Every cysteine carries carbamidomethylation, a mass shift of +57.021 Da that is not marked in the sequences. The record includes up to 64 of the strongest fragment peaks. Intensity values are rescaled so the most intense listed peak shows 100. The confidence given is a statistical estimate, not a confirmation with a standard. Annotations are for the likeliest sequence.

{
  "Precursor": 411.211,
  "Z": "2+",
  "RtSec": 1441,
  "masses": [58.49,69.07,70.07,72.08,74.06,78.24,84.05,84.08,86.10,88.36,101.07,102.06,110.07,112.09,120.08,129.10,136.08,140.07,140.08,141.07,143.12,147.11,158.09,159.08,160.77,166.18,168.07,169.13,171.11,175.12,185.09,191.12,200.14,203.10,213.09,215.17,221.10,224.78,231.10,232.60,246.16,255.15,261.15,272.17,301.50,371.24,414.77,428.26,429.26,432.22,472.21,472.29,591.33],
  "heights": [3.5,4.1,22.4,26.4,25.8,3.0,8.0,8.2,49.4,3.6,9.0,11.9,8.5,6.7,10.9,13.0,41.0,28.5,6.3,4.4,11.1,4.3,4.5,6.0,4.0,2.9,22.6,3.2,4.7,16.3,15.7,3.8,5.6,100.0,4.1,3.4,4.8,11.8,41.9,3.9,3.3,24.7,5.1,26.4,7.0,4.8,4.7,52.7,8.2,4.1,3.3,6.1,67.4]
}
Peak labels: 175.12 y1; 272.17 y2; 371.24 y3; 428.26 y4; 591.33 y5; 231.10 b2; 158.09 y1-NH3; 255.15 y2-NH3; 213.09 b2-H2O; 74.06 a1; 203.10 a2; 70.07 Imm-P; 72.08 Imm-V; 84.05 Imm-E-H2O; 102.06 Imm-E; 112.09 Imm-R-NH3; 136.08 Imm-Y
Peptide: TEYGVPR [99%]
Mods: none
Monoisotopic mass: 820.4079 Da
Explained intensity: 62%
Source protein: TrkA family potassium uptake protein (OGH68_28045, A0ABY6ID56)
Neutral mass: 820.407 Da
Order not shown by the fragments: T1-E2

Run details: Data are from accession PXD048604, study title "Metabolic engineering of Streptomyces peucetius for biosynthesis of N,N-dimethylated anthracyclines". Biological source: Streptomyces peucetius subsp. caesius. Digest: trypsin. MS2 spectra: HCD, acquired on Q Exactive HF.